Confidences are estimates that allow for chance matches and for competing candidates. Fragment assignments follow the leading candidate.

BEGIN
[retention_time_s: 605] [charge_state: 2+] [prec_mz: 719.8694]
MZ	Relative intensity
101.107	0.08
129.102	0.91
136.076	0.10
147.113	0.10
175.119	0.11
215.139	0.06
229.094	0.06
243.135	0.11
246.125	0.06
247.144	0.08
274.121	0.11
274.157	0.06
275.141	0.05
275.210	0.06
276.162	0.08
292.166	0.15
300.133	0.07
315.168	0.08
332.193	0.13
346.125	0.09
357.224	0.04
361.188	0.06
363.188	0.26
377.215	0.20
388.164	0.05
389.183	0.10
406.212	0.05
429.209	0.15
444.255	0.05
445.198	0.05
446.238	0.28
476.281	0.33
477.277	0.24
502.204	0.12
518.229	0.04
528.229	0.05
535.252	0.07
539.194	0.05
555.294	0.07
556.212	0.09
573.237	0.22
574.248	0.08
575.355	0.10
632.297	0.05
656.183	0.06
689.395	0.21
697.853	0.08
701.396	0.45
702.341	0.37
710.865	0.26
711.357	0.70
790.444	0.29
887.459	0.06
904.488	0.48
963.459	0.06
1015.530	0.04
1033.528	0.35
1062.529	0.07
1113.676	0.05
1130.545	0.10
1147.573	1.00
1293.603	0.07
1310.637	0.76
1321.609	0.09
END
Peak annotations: y1 at 175.119; y3 at 377.215; y4 at 476.281; y5 at 575.355; y6 at 689.395; y7 at 790.444; y8 at 904.488; y9 at 1033.528; y10 at 1147.573; y11 at 1310.637; b2 at 292.166; b3 at 406.212; b4 at 535.252; b8 at 963.459; b9 at 1062.529; y8-NH3 at 887.459; y10-NH3 at 1130.545; y11-NH3 at 1293.603; b2-H2O at 274.157; b2-NH3 at 275.141; b3-NH3 at 389.183; b4-NH3 at 518.229; a1 at 101.107; precursor-H2O^2 at 710.865; precursor-NH3^2 at 711.357; int(TNV) at 315.168; int(NTNV) at 429.209; Imm-Y at 136.076
Matches: {"KYNENTNVVTTR": "secure"}
PTMs: none
Elemental formula: C60H99N19O22
Monoisotopic mass: 1437.7212 Da
Error: +2.1 ppm
Explained intensity: 56%

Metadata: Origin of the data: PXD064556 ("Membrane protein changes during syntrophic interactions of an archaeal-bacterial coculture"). Organisms in this study: Nitratidesulfovibrio vulgaris str. Hildenborough and Methanococcus maripaludis S2. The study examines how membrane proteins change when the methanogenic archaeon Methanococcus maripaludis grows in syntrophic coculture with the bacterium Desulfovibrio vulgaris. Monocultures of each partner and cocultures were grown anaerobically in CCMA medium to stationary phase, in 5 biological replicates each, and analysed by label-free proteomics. Conditions of this sample: treatment: monoculture; material: whole cells; medium: CCMA medium, anaerobic, 37 °C; time: stationary phase. Digestion enzyme: trypsin. For these measurements the instrument was Orbitrap Exploris 480 and fragmentation was done by HCD.